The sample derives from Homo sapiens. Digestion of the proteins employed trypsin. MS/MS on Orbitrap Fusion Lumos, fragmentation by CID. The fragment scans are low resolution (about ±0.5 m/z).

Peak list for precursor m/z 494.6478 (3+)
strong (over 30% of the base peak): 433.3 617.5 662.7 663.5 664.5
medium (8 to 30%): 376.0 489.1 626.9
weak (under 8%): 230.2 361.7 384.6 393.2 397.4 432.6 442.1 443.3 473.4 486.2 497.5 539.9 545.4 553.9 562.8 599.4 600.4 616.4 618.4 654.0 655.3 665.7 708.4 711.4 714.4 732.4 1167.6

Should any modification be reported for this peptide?
Yes, modified as follows: a TMT 6/10/11-plex tag on the N-terminus and a TMT 6/10/11-plex tag on K8.

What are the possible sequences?
[TMT6plex]-RRPEPQLK[TMT6plex] 95%

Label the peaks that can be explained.
y(1) at 376.0; b(4)^2 at 384.6; b(5)^2 at 433.3; y(2) at 489.1; b(7)^2 at 553.9; y(3) at 617.5; y(3) M+1 at 618.4; y(4) at 714.4